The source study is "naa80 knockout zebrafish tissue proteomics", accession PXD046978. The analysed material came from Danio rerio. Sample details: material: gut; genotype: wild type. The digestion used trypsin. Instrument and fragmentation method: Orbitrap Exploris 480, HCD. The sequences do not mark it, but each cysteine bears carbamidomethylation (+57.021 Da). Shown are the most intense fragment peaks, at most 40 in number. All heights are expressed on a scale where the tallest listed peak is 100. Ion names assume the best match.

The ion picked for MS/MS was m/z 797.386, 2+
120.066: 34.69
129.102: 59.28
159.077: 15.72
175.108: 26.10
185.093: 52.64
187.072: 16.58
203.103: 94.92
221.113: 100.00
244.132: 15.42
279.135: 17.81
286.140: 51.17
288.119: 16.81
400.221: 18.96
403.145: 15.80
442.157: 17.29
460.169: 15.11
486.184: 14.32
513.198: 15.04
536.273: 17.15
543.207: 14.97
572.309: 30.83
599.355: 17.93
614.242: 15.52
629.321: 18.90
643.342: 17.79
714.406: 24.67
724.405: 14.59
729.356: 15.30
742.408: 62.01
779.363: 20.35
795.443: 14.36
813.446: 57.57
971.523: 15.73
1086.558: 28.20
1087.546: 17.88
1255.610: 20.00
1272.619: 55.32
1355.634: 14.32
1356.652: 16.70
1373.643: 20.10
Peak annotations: y(2)+ 221.113, y(2)-H2O+ 203.103, b(8)+ 742.408, b(9)+ 813.446, b(14)+ 1272.619, y(1)+ 120.066, b(6)+ 572.309, b(12)+ 1086.558, b(15)+ 1373.643, b(4)+ 400.221, b(7)+ 629.321, int. GET 288.119, b(15)-NH3+ 1356.652, int. GE 187.072, int. TDGE 403.145, b(11)+ 971.523, int. GT 159.077, int. DK 244.132, b(16)-NH3++ 729.356, b(8)-H2O+ 724.405, b(9)-H2O+ 795.443, b(15)-H2O+ 1355.634
Matches:
- VDKGTAGLAGTDGETTT - secure
Calculated mass: 1592.7530 Da | Explained intensity: 61% | Protein: Fructose-bisphosphate aldolase B (aldob, Q8JH71) | Species: Danio rerio | Precursor neutral mass: 1592.757 Da | Termini: one end was not made by the enzyme | Residues the ladder does not order: V1-G4, T5-A6, G10-T11, G13-E14